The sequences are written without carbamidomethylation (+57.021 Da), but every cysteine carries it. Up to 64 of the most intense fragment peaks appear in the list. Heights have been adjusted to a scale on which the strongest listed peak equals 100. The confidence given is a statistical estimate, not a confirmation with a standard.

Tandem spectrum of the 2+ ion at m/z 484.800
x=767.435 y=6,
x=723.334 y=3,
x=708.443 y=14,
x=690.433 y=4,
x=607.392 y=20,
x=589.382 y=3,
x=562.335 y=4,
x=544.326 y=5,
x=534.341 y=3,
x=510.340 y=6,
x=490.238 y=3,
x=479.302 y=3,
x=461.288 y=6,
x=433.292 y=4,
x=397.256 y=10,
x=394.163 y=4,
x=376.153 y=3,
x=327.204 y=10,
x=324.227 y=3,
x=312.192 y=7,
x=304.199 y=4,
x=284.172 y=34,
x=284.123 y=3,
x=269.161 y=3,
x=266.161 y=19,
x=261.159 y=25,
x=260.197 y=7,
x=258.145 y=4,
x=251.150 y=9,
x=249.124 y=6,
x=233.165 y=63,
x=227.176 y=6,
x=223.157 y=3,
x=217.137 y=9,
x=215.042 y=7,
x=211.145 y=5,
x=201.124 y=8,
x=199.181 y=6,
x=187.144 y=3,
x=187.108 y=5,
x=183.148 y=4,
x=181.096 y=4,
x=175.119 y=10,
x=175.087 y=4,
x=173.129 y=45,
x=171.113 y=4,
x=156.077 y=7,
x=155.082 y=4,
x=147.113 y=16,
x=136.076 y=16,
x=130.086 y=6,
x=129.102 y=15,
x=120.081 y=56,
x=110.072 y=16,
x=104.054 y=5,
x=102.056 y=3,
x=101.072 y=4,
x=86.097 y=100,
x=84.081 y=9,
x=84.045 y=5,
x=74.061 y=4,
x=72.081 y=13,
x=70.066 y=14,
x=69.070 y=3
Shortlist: {"IFTPLLHK": "very high"}
Chemical formula: C48H77N11O10
Theoretical neutral mass: 967.5855 Da
Intensity explained: 68%
Neutral mass: 967.585 Da
Fragment ions: immonium P (70.066), immonium T (74.061), immonium K-NH3 (84.081), immonium L/I (86.097), immonium H (110.072), immonium F (120.081), y1-H2O (129.102), y1-NH3 (130.086), y1 (147.113), internal PL-CO (183.148), internal LL-CO (199.181), internal PL (211.145), internal LH-CO (223.157), internal LL (227.176), a2 (233.165), internal FT (249.124), internal LH (251.150), b2 (261.159), y2-H2O (266.161), y2 (284.172), y5++ (304.199), internal TPL (312.192), internal PLL (324.227), y3 (397.256), internal PLLH (461.288), y4 (510.340), y5 (607.392), y6-H2O (690.433), y6 (708.443)

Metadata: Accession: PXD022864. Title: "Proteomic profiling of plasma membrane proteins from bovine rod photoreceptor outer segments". The study covers Bos taurus and Mus musculus. Conditions of this sample: material: retina serial section; section number: 5. The peptides result from digestion with trypsin. Acquisition: HCD on Q Exactive HF.